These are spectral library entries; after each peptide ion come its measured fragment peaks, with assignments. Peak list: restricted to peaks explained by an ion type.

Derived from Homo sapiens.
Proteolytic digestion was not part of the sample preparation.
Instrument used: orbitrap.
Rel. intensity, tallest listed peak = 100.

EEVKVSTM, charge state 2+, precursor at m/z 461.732
<72.082, 79> <imm V> / <74.061, 36> <imm T> / <84.045, 21> <imm E-H2O> / <84.082, 50> <imm K-NH3> / <102.056, 16> <a1> / <104.054, 55> <imm M>
<150.059, 100> <y1> / <189.088, 7> <ST internal> / <228.171, 18> <VK internal> / <231.098, 18> <a2> / <233.096, 7> <y2-H2O> / <241.082, 17> <b2-H2O>
<251.106, 23> <y2> / <259.094, 9> <b2> / <340.151, 7> <b3-H2O> / <468.247, 7> <b4-H2O> / <565.304, 23> <y5> / <567.316, 28> <b5-H2O>
<654.345, 9> <b6-H2O> / <664.367, 17> <y6>
Probability correct: 99%

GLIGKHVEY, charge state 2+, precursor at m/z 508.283
<72.080, 15> <imm V> / <84.045, 4> <imm E-H2O> / <84.081, 10> <imm K-NH3> / <86.097, 62> <imm L/I> / <102.055, 3> <imm E> / <110.071, 5> <imm H>
<136.076, 100> <imm Y> / <143.118, 35> <a2> / <171.113, 12> <b2> / <182.081, 23> <y1> / <237.135, 6> <HV internal> / <293.113, 11> <y2-H2O>
<422.251, 7> <GKHV internal> / <547.249, 7> <y4> / <588.361, 12> <b6-H2O> / <705.446, 5> <b7> / <732.366, 20> <y6> / <845.450, 24> <y7>
<1015.555, 14> <precursor>
Probability correct: 99%

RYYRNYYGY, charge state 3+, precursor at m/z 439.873
<112.087, 1> <imm R-NH3> / <136.076, 100> <imm Y> / <182.082, 33> <y1> / <239.103, 11> <y2> / <450.210, 2> <b6-NH3^2> / <483.237, 1> <b3>
<560.259, 2> <b8-NH3^2> / <622.313, 2> <b4-NH3> / <639.338, 5> <b4> / <725.385, 4> <a5> / <736.355, 10> <b5-NH3> / <753.378, 16> <b5>
<888.451, 27> <a6> / <899.420, 7> <b6-NH3> / <916.454, 20> <b6> / <1051.510, 41> <a7> / <1079.506, 12> <b7> / <1108.535, 24> <a8>
<1136.528, 32> <b8>
Probability correct: 99%

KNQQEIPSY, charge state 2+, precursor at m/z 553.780
<84.044, 6> <imm E-H2O> / <84.082, 31> <imm K-NH3> / <86.097, 34> <imm L/I> / <101.072, 2> <imm Q> / <102.056, 4> <imm E> / <136.076, 30> <imm Y>
<157.098, 22> <PS-CO internal> / <167.082, 5> <PS-H2O internal> / <182.082, 30> <y1> / <185.093, 55> <PS internal> / <243.110, 3> <NQ internal> / <243.145, 5> <b2>
<269.114, 28> <y2> / <348.157, 9> <y3-H2O> / <354.177, 5> <b3-NH3> / <366.167, 100> <y3> / <371.201, 6> <b3> / <482.233, 3> <b4-NH3>
<499.260, 7> <b4> / <500.209, 5> <NQQE internal> / <611.280, 9> <b5-NH3> / <628.305, 32> <b5> / <713.395, 18> <a6> / <723.379, 4> <b6-H2O>
<724.366, 29> <b6-NH3> / <741.389, 57> <b6>
Probability correct: 99%

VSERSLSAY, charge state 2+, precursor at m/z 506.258
<72.081, 58> <imm V> / <84.045, 12> <imm E-H2O> / <86.097, 26> <imm L/I> / <102.055, 10> <imm E> / <136.075, 82> <imm Y> / <159.076, 7> <SA internal>
<182.081, 100> <y1> / <253.118, 18> <y2> / <644.377, 17> <a6> / <672.369, 11> <b6> / <741.387, 17> <b7-H2O> / <759.398, 35> <b7>
<802.439, 47> <a8> / <825.411, 10> <y7> / <830.437, 48> <b8> / <912.444, 27> <y8>
Probability correct: 99%